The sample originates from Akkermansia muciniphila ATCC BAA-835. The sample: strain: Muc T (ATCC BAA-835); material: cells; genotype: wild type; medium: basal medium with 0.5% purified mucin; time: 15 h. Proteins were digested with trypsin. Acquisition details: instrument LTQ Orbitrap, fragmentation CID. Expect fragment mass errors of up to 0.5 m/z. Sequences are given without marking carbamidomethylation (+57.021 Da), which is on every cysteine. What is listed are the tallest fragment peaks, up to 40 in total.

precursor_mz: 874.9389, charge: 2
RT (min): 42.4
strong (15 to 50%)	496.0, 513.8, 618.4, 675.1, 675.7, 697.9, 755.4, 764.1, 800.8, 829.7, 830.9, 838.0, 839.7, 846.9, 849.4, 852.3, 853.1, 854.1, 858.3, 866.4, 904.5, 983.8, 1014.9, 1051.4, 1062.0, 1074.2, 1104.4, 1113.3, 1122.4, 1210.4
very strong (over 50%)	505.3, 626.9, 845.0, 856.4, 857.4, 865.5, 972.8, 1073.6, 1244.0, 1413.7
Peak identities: b5-H2O = 496.0, y4 = 505.3, b5 = 513.8, y12²⁺ or y5 = 618.4, b6 = 626.9, y6 = 675.1, b7 = 697.9, b8 = 845.0, precursor-H2O²⁺ = 865.5, y9 = 904.5, y10 = 1051.4, b11 = 1074.2, b12-H2O = 1113.3, y11 = 1122.4
Plausible peptides: {"(pyro)-QTETAIAFGATGIGLCR": 0.90}
Mods: cyclisation to pyroglutamate on the N-terminus | Elemental formula: C75H121N21O25S | Monoisotopic mass: 1747.8563 Da | Matched intensity: 37% | Bond coverage: 6 of 16 | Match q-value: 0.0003 | From protein: Pyruvate, phosphate dikinase (Amuc_1974, B2UNS1) | Position in protein: 585-601 | Precursor neutral mass: 1747.863 Da | Residues whose order the peaks leave open: Q1-A5, G9-T11, G12-I13, G14-R17